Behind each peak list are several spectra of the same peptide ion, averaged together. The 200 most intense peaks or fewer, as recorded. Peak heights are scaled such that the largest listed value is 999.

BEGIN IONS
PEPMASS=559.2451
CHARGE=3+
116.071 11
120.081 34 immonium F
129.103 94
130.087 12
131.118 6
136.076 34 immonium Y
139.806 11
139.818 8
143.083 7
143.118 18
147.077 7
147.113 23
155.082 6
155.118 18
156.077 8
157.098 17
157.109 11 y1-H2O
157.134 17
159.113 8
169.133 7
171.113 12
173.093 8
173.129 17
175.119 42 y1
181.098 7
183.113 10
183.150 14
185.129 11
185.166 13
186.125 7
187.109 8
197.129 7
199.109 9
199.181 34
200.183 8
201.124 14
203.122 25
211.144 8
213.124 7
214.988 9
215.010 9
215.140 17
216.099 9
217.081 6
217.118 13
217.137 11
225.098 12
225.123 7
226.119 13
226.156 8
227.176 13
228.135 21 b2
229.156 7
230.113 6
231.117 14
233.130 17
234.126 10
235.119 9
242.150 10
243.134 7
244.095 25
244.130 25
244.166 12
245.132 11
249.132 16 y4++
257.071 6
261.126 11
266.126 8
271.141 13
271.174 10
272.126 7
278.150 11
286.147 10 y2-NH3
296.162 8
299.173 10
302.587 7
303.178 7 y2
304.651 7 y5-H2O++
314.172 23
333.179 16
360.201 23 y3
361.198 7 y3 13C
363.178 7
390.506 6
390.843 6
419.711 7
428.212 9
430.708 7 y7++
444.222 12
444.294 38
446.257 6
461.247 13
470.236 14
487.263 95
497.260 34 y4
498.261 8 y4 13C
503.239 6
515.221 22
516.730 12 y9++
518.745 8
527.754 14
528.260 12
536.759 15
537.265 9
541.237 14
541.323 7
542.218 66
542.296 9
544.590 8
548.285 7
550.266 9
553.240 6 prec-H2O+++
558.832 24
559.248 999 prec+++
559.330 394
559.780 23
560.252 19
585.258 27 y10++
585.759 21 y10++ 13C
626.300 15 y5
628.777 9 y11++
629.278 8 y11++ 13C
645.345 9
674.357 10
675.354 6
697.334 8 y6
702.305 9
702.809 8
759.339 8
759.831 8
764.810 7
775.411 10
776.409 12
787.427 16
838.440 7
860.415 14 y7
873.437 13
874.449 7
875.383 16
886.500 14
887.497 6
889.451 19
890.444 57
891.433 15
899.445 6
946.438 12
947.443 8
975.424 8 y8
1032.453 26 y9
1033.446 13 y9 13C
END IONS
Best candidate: LNF(+44.99)SHGDYAEHGQR
Est. probability: 0.99
Formula: C70H98N24O25; Calculated mass: 1674.7135 Da; Share of listed intensity explained: 41%; From protein: Pyruvate kinase I (pykF, P0AD61)

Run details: Sample source (organism): Escherichia coli. Fragmentation: HCD.